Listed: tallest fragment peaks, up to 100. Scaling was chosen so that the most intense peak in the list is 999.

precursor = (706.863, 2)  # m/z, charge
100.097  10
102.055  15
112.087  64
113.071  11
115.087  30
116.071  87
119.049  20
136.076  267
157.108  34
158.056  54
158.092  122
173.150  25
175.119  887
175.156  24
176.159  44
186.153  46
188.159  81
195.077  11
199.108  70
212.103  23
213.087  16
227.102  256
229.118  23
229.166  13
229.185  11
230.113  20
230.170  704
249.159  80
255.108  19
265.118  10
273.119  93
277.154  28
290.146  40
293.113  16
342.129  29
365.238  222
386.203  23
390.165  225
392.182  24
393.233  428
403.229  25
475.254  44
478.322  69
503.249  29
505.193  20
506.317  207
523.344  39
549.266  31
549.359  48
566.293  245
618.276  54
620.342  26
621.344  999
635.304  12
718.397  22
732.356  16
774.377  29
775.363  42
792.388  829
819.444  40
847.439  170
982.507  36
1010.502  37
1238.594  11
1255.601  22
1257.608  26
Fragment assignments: 621.344 b3; 175.119 y1; 792.388 y6; 230.170 whole tag; 393.233 b1; 136.076 imm Y; 227.102 int(PE); 566.293 y4; 390.165 int(PEY); 365.238 a1; 506.317 b2; 847.439 b5; 158.092 y1-NH3; 273.119 y2-NH3; 249.159 int(YI-CO); 199.108 int(PE-CO); 478.322 a2; 112.087 imm R-NH3; 618.276 int(PEYID); 775.363 y6-NH3; 290.146 y2; 819.444 a5; 1010.502 b6; 982.507 a6; 157.108 y1-H2O; 549.266 y4-NH3; 774.377 y6-H2O; 503.249 int(PEYI); 342.129 int(DPE); 277.154 int(YI); 403.229 y3; 392.182 int(YID); 229.118 int(LD); 386.203 y3-NH3; 718.397 b4; 505.193 int(DPEY); 213.087 int(DP); 293.113 int(EY); 102.055 imm E; 265.118 int(EY-CO)
Peptide call: [TMT6plex]-YLDPEYIDR
Confidence in the match: high
Theoretical neutral mass: 1411.7186 Da
Intensity explained: 89%
Protein match: Dynactin subunit 3 (Dctn3, Q9Z0Y1)
Location: 67-75
Order not fixed by the main ion series: none

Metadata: The biological material was derived from Mus musculus. Sample conditions: strain: C57BL/6 background; material: tibialis anterior muscle; health: mixed: healthy and Duchenne muscular dystrophy models; time: 16 weeks of age; multiplexed genotypes: wild type, mdx, mdx52 (3 mice each); fraction: IEF fraction 16. For digestion, trypsin was used. The peptide ions were fragmented by HCD; the mass spectrometer was Q Exactive.